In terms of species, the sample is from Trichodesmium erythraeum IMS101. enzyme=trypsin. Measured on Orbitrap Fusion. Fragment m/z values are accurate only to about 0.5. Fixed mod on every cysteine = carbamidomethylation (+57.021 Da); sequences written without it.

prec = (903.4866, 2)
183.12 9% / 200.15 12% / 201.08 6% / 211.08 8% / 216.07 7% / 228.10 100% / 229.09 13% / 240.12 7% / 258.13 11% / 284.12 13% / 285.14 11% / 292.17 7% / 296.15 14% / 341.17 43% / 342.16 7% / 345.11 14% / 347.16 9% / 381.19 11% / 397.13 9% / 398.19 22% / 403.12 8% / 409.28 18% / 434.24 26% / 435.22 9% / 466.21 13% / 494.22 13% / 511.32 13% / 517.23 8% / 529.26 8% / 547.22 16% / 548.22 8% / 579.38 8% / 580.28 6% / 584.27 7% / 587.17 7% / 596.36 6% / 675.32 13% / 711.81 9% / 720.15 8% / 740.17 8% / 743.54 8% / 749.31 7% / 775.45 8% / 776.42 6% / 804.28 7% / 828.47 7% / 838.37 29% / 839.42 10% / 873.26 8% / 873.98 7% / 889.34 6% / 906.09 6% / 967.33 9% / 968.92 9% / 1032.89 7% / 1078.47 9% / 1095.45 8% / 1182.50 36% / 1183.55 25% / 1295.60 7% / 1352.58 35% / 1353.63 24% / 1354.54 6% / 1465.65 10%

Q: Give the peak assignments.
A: y3 = 347.16, y4 = 434.24, y5 = 547.22, y6 = 675.32, y7 = 838.37, y8 = 967.33, y9 = 1095.45, y10 = 1182.50, y11 = 1295.60, y12 = 1352.58, y13 = 1465.65, b2 = 228.10, b3 = 341.17, b5 = 511.32, y2-H2O = 258.13, y5-H2O = 529.26, y9-NH3 = 1078.47, b2-NH3 = 211.08, b5-NH3 = 494.22, a2 = 200.15, a6 = 596.36, y4 M+1 = 435.22, y10 M+1 = 1183.55, y12 M+1 = 1353.63

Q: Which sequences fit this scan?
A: {"LNLLGISQEYQLSAEK": "secure"}

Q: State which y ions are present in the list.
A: y3, y4, y5, y6, y7, y8, y9, y10, y11, y12 and y13.

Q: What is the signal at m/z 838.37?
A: m/z 838.37, ion y7, the last 7 residues (YQLSAEK), charge 1+.